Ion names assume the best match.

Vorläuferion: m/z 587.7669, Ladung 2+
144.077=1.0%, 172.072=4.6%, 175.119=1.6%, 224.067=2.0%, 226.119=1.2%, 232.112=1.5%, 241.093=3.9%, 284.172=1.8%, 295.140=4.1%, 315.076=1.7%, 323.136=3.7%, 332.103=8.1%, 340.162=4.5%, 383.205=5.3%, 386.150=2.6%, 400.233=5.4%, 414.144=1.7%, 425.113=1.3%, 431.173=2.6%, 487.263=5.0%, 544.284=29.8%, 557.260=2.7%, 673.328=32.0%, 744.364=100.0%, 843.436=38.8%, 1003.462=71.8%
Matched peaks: 175.119 y(1) +R, 400.233 y(3) +PQ, 487.263 y(4) +S, 544.284 y(5) +G, 673.328 y(6) +E, 744.364 y(7) +A, 843.436 y(8) +V, 1003.462 y(9) +C[Carbamidomethyl], 172.072 b(1) +[Carbamyl]-Q, 332.103 b(2) +C[Carbamidomethyl], 431.173 b(3) +V, 383.205 y(3)-NH3, 315.076 b(2)-NH3, 414.144 b(3)-NH3, 144.077 a(1), 226.119 int(PQ)
Candidates:
#1 [Carbamyl]-QC[Carbamidomethyl]VAEGSPQR, probability 75%
#2 something else, probability 25%
Neutral mass: 1173.519 Da

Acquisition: Organism of origin: Homo sapiens. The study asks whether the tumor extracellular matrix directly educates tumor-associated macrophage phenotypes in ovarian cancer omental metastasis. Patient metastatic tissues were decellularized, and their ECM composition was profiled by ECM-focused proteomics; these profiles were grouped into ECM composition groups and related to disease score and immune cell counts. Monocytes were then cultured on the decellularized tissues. Conditions of this sample: clinical group: ovarian cancer metastasis; extract: ECM enrichment, urea solubilization, trypsin digest. The digest was prepared with trypsin. Instrument: Q Exactive.